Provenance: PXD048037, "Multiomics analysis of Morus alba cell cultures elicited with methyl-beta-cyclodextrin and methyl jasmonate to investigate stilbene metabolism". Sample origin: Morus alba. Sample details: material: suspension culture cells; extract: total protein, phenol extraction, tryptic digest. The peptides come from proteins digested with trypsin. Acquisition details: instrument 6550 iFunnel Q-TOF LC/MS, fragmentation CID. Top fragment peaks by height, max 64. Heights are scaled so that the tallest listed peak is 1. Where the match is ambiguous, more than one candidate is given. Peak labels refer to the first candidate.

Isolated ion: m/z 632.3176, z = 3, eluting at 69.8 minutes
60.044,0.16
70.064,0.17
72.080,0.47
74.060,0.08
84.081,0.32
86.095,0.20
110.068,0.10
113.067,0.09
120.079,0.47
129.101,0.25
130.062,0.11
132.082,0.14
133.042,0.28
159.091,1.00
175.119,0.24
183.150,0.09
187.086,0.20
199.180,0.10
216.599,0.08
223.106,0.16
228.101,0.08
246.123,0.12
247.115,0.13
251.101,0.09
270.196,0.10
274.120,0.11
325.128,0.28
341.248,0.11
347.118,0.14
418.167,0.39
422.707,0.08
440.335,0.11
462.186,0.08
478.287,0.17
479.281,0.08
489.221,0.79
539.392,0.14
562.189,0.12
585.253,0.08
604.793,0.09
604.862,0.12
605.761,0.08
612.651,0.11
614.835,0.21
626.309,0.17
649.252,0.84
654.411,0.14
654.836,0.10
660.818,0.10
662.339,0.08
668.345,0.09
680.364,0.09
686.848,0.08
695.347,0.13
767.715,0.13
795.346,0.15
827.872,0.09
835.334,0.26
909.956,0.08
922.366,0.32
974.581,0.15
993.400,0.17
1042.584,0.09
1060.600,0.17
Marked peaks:
y1 +R: 175.12
y4 +GPC(cam): 489.22
y5 +C(cam): 649.25
y5++: 325.13
y6 +W: 835.33
y6++: 418.17
y7 +S: 922.37
y8 +A: 993.40
b3 +KLV: 341.25
b5 +VV: 539.39
b5++: 270.20
b6 +D: 654.41
b10: 1060.60
b9-H2O++: 478.29
b10-H2O: 1042.58
b11-H2O++: 614.84
b12-NH3++: 695.35
prec-H2O+++: 626.31
internal WC(cam): 347.12
Imm-S: 60.04
Imm-P: 70.06
Imm-V: 72.08
Imm-T: 74.06
Imm-K-NH3: 84.08
Imm-L/I: 86.10
Imm-F: 120.08
Imm-C(cam): 133.04
Imm-W: 159.09
Best hit: KLVVVDFTASWC(cam)GPC(cam)R, 99%
Elemental formula: C84H131N23O23S2; Explained intensity: 67%; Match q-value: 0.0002; Protein: Thioredoxin H-type 1 (L484_021898, W9S3Z3); Order not fixed by the main ion series: K1-V3, F7-T8, G13-C15